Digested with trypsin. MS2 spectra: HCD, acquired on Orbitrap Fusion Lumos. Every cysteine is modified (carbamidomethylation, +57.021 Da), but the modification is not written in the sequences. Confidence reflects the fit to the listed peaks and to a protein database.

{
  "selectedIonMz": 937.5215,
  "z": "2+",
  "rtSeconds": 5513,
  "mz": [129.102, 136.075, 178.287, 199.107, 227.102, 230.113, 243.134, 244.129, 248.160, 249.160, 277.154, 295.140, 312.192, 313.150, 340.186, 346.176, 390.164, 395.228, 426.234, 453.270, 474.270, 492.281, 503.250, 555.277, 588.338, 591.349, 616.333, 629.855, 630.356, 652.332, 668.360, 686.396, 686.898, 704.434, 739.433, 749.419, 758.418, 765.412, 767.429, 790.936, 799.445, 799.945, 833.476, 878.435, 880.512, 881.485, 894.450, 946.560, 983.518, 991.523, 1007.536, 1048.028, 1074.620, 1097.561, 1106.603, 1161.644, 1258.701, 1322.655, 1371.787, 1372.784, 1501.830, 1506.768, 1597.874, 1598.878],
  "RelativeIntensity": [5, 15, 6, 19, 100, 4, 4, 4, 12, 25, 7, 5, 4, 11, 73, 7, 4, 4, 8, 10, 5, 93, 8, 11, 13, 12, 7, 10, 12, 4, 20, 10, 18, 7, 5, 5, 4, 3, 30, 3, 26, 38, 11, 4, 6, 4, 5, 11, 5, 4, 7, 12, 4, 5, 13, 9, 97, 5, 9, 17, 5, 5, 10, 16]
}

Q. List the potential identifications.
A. LYPELPSQLELVPFTK (firm, 99%)

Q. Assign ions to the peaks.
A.
m/z 248.160: y(2)
m/z 395.228: y(3)
m/z 492.281: y(4)
m/z 591.349: y(5)
m/z 704.434: y(6)
m/z 833.476: y(7)
m/z 946.560: y(8)
m/z 1074.620: y(9)
m/z 1161.644: y(10)
m/z 1258.701: y(11)
m/z 629.855: y(11)++
m/z 1371.787: y(12)
m/z 686.396: y(12)++
m/z 1597.874: y(14)
m/z 799.445: y(14)++
m/z 277.154: b(2)
m/z 503.250: b(4)
m/z 616.333: b(5)
m/z 129.102: y(1)-H2O
m/z 474.270: y(4)-H2O
m/z 790.936: y(14)-NH3++
m/z 249.160: a(2)
m/z 588.338: a(5)
m/z 199.107: int PE-CO
m/z 227.102: int PE
m/z 243.134: int EL
m/z 295.140: int PSQ-H2O
m/z 313.150: int PSQ
m/z 340.186: int PEL
m/z 346.176: int PFT
m/z 390.164: int YPE
m/z 426.234: int LPSQ
m/z 555.277: int PSQLE
m/z 652.332: int PELPSQ
m/z 668.360: int PSQLEL
m/z 136.075: imm Y
m/z 630.356: y(11)++ M+1
m/z 799.945: y(14)++ M+1
m/z 1598.878: y(14) M+1

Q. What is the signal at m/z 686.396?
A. m/z 686.396 is assigned as y(12)++, that is, the last 12 residues (LPSQLELVPFTK), charge 2+.

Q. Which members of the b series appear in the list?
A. b2, b4 and b5.